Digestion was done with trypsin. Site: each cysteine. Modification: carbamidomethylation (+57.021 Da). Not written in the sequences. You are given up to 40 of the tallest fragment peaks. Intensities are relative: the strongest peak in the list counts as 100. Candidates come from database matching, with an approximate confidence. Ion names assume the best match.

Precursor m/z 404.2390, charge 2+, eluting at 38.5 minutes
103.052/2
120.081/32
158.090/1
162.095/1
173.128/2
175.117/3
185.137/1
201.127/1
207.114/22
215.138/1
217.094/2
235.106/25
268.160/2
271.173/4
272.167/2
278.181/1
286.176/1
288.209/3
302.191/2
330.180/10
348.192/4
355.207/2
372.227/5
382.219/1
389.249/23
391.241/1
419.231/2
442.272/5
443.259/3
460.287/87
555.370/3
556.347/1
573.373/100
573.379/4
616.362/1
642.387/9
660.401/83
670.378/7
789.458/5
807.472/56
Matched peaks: imm(F) 120.081; y1-17 158.090; int SI-28 173.128; y1 175.117; int SI 201.127; a2 207.114; int TL 215.138; b2-18 217.094; b2 235.106; int IAT-18 268.160; y2-17 271.173; y5-18^2 278.181; int IAT 286.176; y2 288.209; b3-18 330.180; b3 348.192; y3-17 372.227; y3 389.249; b4 419.231; y4-18 442.272; y4-17 443.259; y4 460.287; y5-18 555.370; y5-17 556.347; y5 573.373; y6-18 642.387; y6 660.401; parent 807.472
Sequence: FSIATLR
Posterior probability: 99%
Elemental formula: C37H62N10O10 | Mass error: -2.0 ppm | Explained intensity: 94% | Bonds covered: 6 of 6 | Neutral mass: 806.463 Da | Order not shown by the fragments: none